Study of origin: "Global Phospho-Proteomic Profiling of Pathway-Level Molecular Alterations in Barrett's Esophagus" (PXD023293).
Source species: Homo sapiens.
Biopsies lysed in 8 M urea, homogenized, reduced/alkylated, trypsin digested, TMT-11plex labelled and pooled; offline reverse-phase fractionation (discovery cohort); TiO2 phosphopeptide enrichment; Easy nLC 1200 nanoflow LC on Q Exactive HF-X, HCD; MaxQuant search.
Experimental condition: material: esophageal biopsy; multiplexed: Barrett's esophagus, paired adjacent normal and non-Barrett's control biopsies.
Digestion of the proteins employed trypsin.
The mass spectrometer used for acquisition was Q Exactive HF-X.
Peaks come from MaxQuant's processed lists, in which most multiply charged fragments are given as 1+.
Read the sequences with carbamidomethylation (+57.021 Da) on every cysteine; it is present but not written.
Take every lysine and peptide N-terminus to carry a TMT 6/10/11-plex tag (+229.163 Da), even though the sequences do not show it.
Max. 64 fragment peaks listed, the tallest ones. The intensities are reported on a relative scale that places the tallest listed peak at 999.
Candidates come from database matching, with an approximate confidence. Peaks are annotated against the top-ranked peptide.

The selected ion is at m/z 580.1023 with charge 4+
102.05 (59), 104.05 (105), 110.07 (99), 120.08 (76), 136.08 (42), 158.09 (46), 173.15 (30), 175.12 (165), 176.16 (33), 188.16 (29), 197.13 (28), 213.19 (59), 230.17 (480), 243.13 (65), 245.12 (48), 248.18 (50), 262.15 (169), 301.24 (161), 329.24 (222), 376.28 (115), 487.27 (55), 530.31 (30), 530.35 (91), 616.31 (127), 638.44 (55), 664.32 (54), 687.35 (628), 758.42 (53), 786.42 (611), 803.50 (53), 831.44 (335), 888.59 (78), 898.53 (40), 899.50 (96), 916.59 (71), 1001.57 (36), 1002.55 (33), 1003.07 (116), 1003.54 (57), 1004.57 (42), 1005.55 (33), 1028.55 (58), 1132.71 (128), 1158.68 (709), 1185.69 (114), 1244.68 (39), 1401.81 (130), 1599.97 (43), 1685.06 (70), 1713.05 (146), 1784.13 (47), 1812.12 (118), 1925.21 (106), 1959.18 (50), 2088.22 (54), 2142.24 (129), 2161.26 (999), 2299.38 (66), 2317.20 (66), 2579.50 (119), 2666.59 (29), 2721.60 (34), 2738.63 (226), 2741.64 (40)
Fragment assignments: 230.17 (tag ion), 262.15 (y2), 175.12 (y1), 1713.05 (b10), 1401.81 (y11), 1132.71 (y8), 1812.12 (b11), 1185.69 (b7), 1925.21 (b12), 104.05 (imm. M), 888.59 (a4), 916.59 (b4), 1685.06 (a10), 102.05 (imm. E), 758.42 (y7-NH3), 803.50 (b3), 1959.18 (y14), 245.12 (y2-NH3), 1784.13 (a11), 158.09 (y1-NH3), 1599.97 (b9)
Best hit: ESKLPGDKGLVLMSR
Reliability: almost certain, 99%
Chemical formula: C94[13C]12H184N23[15N]3O28S; Precursor error: -0.3 ppm; Bonds covered: 10 of 14; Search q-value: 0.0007; From protein: Calnexin (CANX, P27824); Taxon: Homo sapiens; Measured neutral mass: 2316.380 Da; Residues whose order the peaks leave open: S2-K3, P5-D7, K8-G9